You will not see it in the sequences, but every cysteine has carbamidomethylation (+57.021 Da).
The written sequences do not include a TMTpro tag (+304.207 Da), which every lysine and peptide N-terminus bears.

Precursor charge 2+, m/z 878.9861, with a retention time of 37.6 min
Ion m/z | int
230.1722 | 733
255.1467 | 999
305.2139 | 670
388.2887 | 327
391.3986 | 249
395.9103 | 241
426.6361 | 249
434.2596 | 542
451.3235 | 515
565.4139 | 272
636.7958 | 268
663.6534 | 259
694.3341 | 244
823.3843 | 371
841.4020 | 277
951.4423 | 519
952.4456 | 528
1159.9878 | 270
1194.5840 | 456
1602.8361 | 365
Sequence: EMEEQIEIK (99%)
Mods: only the fixed ones | Formula: C64[13C]14H131N13[15N]4O25S | Theoretical neutral mass: 1755.9574 Da | Precursor mass error: +0.2 ppm | Backbone bonds with an ion: 5 of 8 | Species: Mus musculus | Measured neutral mass: 1755.958 Da | Order not shown by the fragments: M2-E3, I6-I8
Assigned peaks: 305.2139 is cleaved tag, 434.2596 is b1, 451.3235 is y1, 694.3341 is b3, 823.3843 is b4, 951.4423 is b5, 952.4456 is b5 M+1

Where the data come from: The sample was prepared from Mus musculus. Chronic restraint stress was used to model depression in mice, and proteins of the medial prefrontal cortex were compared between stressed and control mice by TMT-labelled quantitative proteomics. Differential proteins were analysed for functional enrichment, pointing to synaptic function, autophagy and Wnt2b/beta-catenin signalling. Conditions of this sample: material: medial prefrontal cortex. Protease: trypsin. Spectra were acquired on Orbitrap Fusion Lumos.